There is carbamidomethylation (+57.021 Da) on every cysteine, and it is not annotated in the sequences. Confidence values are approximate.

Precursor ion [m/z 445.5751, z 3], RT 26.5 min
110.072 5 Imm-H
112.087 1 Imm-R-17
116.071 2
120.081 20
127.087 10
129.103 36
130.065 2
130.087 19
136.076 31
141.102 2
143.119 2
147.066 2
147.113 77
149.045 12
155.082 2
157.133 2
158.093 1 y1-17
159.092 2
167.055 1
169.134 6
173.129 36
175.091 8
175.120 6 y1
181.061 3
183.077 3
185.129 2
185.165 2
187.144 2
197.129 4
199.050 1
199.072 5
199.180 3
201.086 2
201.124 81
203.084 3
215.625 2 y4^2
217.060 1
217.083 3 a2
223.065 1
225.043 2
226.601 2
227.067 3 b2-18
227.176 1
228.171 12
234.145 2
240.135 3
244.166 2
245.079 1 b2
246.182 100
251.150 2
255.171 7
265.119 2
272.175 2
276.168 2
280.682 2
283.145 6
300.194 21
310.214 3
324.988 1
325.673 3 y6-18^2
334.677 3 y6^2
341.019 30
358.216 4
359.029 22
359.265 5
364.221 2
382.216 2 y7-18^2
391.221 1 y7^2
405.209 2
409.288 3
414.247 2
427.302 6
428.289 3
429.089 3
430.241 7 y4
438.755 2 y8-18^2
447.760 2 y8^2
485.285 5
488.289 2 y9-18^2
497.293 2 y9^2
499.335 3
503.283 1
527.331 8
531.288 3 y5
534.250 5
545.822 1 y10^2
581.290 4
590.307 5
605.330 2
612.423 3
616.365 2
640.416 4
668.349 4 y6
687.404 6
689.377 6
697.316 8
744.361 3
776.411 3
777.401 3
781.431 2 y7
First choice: EDPVILHTPTGR
Certainty: 90%
Molecular formula: C58H95N17O19; Calculated mass: 1333.6990 Da; Error: +3.3 ppm; Matched intensity: 8%; Bonds covered: 8 of 11

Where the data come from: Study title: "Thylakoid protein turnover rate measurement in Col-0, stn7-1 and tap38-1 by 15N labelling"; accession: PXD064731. Derived from Arabidopsis thaliana. Sample conditions: strain: Col-0; genotype: wild type; treatment: 15N metabolic labelling. The proteins underwent trypsin digestion. Instrument used: Orbitrap Exploris 240. Fragmentation used: HCD.